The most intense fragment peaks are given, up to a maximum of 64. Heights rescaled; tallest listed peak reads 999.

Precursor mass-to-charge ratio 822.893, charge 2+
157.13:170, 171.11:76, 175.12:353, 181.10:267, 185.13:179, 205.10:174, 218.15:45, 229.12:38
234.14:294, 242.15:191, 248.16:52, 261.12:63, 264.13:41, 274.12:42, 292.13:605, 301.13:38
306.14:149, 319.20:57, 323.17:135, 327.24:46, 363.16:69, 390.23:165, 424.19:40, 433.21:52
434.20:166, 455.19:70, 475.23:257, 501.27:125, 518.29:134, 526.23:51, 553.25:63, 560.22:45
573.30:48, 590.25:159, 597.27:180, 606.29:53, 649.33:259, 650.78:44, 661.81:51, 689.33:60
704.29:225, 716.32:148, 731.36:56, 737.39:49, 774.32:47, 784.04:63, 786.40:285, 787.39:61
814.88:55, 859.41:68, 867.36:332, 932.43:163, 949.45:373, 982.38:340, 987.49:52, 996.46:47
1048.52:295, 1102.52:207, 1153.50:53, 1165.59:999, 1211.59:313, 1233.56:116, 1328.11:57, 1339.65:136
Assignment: AAYQYVYHMQGVSK [high, 99%]
Formula: C75H109N19O21S | Calculated monoisotopic mass: 1643.7766 Da | Matched intensity: 39% | Protein: Energy-dependent translational throttle protein EttA (ettA, Q5LW96) | Location: 2-15 | Taxon: Ruegeria pomeroyi | Observed mass: 1643.771 Da
Peak identities: 234.14 (y2), 390.23 (y4), 518.29 (y5), 649.33 (y6), 786.40 (y7), 949.45 (y8), 475.23 (y8^2), 1048.52 (y9), 1211.59 (y10), 606.29 (y10^2), 1339.65 (y11), 787.39 (y13^2), 306.14 (b3), 434.20 (b4), 597.27 (b5), 859.41 (b7), 996.46 (b8), 501.27 (y5-NH3), 932.43 (y8-NH3), 661.81 (y11-NH3^2), 363.16 (internal AYQ), 455.19 (internal YQY), 526.23 (internal AYQY)

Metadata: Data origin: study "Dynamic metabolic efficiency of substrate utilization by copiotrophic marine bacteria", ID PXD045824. Species in the dataset: Alteromonas macleodii and Ruegeria pomeroyi DSS-3. Sample details: strain: DSS-3; material: cells; medium: acetate. Digestion was done with trypsin. Spectra from Orbitrap Fusion.